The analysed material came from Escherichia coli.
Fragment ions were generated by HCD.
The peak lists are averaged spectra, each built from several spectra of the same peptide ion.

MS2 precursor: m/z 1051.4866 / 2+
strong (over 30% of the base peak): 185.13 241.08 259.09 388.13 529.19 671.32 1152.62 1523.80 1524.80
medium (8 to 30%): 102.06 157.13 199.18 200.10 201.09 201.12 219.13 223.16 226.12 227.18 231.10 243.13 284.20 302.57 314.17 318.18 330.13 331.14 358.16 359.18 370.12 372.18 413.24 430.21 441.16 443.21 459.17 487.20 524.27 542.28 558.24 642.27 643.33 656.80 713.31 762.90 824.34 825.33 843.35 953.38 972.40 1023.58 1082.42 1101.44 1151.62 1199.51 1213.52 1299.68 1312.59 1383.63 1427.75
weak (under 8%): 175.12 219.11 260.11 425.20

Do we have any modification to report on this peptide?
Negative.

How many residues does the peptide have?
It contains 19 residues.

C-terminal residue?
It is serine (S).

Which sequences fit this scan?
ALVEEEPSDNDLAEEELLS
Probability correct: 0.99

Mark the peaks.
671.32 b6 | 185.13 b2 | 388.13 EEE internal | 529.19 PSDND internal | 1199.51 b11 | 284.20 b3 | 330.13 AEE internal | 370.12 EEE-H2O internal | 102.06 imm E | 219.13 y2 | 1312.59 b12 | 542.28 b5 | 1383.63 b13 | 413.24 b4 | 459.17 AEEE internal | 642.27 PSDNDL internal | 443.21 LAEE internal | 358.16 VEE internal | 157.13 a2 | 524.27 b5-H2O | 487.20 VEEE internal | 372.18 EEL internal | 314.17 LAE internal | 201.12 y2-H2O | 643.33 a6